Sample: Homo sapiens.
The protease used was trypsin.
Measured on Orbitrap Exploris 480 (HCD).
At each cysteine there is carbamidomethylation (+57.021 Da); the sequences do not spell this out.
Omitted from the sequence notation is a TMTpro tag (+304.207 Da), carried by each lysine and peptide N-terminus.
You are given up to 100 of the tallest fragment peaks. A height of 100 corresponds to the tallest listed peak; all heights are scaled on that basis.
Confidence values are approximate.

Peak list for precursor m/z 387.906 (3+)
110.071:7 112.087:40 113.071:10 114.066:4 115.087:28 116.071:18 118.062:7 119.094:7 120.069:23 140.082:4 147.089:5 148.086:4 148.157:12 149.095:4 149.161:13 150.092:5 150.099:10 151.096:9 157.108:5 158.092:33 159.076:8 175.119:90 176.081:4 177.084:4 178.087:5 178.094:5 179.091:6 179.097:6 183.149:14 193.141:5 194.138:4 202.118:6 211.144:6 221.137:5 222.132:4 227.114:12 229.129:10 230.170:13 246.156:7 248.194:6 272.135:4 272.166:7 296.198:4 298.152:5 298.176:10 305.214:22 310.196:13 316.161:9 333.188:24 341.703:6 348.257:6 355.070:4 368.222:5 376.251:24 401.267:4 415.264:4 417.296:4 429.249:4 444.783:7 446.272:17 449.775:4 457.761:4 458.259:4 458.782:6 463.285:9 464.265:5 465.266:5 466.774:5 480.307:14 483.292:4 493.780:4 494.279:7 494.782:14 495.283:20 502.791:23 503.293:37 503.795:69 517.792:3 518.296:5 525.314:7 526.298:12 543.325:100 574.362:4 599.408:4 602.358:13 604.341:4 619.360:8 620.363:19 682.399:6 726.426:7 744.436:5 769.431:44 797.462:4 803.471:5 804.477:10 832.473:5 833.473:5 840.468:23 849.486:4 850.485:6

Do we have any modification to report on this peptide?
None to report.

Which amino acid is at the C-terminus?
Arginine (R)

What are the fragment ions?
175.12 y(1), 246.16 y(2), 333.19 y(3), 446.27 y(4), 543.33 y(5), 272.17 y(5) 2+, 376.25 b(1), 463.29 b(2), 310.20 b(3) 2+, 415.26 b(5) 2+, 458.78 b(6) 2+, 157.11 y(1)-H2O, 158.09 y(1)-NH3, 229.13 y(2)-NH3, 316.16 y(3)-NH3, 429.25 y(4)-NH3, 525.31 y(5)-H2O, 526.30 y(5)-NH3, 682.40 y(6)-NH3, 341.70 y(6)-NH3 2+, 769.43 y(7)-NH3, 602.36 b(3)-NH3, 449.78 b(6)-H2O 2+, 348.26 a(1), 298.18 int. PLS, 112.09 R-NH3 immonium, 305.21 cleaved tag

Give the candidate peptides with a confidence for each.
ASRPLSAR
Match confidence: 99%
Competing matches: none

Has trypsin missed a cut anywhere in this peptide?
It has none.

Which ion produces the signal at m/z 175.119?
Peak m/z 175.119 -> y(1): the last residue (R), charge 1+.

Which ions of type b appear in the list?
b1, b2, b3, b5 and b6.